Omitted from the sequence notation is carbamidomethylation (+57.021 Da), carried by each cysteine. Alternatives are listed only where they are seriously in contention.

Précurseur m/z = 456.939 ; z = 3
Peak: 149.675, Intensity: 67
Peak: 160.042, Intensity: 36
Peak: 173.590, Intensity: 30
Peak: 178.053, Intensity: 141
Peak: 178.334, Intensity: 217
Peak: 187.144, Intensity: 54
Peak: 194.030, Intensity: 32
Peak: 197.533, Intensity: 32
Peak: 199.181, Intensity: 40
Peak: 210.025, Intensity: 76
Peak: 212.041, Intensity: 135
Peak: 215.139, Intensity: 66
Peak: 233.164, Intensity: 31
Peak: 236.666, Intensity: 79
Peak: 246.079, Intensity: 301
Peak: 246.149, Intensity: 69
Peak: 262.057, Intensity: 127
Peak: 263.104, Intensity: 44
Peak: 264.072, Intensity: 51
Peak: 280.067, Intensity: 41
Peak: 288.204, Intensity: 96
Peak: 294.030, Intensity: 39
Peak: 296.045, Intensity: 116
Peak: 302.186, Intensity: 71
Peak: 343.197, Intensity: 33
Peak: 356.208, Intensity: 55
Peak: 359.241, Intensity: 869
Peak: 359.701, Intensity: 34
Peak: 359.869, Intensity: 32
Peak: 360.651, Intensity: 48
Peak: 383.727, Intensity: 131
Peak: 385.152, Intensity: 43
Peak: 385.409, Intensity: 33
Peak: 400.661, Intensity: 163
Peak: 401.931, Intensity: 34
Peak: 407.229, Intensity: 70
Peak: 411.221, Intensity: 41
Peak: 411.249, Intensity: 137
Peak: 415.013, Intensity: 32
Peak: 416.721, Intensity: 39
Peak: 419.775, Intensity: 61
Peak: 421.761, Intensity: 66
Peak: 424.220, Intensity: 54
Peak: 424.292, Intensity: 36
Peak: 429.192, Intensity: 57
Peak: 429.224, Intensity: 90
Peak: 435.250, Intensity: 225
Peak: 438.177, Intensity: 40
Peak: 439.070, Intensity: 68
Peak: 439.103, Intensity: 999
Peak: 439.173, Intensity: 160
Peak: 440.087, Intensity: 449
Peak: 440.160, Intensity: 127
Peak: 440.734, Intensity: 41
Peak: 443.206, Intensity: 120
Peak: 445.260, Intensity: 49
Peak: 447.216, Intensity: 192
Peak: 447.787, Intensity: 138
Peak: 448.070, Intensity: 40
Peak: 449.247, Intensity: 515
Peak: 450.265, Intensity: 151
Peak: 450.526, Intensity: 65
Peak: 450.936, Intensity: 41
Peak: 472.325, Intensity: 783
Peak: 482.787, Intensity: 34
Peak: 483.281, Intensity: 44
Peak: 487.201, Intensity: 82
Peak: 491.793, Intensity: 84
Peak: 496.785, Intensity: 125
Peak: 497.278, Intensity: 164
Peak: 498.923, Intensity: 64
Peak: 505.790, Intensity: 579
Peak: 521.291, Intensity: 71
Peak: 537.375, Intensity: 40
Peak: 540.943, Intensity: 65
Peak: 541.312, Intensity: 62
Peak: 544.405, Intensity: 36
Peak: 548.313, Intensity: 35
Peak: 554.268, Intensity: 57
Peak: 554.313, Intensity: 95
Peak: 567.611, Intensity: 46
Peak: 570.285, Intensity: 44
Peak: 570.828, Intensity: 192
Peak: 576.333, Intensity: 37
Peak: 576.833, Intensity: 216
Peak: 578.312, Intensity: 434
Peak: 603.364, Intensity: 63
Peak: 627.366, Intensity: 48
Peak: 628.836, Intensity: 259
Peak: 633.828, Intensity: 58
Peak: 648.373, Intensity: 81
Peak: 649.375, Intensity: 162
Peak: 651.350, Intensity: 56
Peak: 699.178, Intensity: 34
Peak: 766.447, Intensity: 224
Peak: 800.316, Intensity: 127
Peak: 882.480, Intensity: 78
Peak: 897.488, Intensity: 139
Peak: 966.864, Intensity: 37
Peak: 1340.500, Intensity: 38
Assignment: KPVVINDMIAIR - almost certain
Modified residues: none
Molecular formula: C61H109N17O16S
Calculated mass: 1367.7959 Da
Share of listed intensity explained: 33%
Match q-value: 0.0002
Peak assignments: 236.666 [y4++], 288.204 [y2], 302.186 [y5++], 359.241 [y3], 359.701 [y6++], 383.727 [b7++], 416.721 [y7++], 424.292 [b4], 440.734 [b8-NH3++], 449.247 [b8++], 450.936 [prec-H2O+++], 472.325 [y4], 496.785 [b9-H2O++], 497.278 [b9-NH3++], 505.790 [b9++], 537.375 [b5], 541.312 [b10++], 603.364 [y5], 766.447 [b7], 897.488 [b8]

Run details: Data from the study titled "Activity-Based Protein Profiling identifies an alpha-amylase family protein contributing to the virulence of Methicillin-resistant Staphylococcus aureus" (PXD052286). In terms of species, the sample is from Staphylococcus aureus. Recorded for this sample: strain: USA300 JE2; material: cells; medium: tryptic soy agar with 100 mM MgCl2; time: 24 h growth; extract: streptavidin enrichment of probe-labelled proteins. Proteins were cut into peptides with trypsin. Data were collected with CID fragmentation on LTQ Orbitrap.